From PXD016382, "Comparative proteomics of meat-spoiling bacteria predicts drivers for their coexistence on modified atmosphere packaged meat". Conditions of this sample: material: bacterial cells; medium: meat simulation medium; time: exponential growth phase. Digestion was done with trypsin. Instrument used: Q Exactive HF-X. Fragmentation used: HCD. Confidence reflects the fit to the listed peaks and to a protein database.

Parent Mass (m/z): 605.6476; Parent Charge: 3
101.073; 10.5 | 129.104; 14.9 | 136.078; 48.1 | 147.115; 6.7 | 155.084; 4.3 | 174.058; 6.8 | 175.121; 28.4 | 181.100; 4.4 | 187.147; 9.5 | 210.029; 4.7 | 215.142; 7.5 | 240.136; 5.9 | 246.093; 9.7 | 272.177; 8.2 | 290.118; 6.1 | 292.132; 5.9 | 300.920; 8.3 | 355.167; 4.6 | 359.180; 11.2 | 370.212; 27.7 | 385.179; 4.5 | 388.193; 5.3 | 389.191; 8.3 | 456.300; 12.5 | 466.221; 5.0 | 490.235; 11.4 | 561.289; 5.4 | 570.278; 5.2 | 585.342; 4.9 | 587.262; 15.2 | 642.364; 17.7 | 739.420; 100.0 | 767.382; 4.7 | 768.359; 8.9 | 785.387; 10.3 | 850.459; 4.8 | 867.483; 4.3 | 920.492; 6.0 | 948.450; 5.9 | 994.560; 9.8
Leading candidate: QKIEDGNYQPGEALPR
Certainty: confident, 99%
Bonds covered: 8 of 15; Observed mass: 1813.921 Da; Order not fixed by the main ion series: Q1-N7, A13-L14
Ions assigned: 101.07 [a1] | 136.08 [Y immonium] | 155.08 [int. PG] | 175.12 [y1] | 240.14 [b2-17] | 272.18 [y2] | 292.13 [int. YQ] | 355.17 [int. PGEA] | 370.21 [y7^2] | 456.30 [y4] | 466.22 [b8-17^2] | 585.34 [y5] | 642.36 [y6] | 739.42 [y7] | 767.38 [b7-18] | 768.36 [b7-17] | 785.39 [b7] | 850.46 [y8-17] | 867.48 [y8] | 948.45 [b8]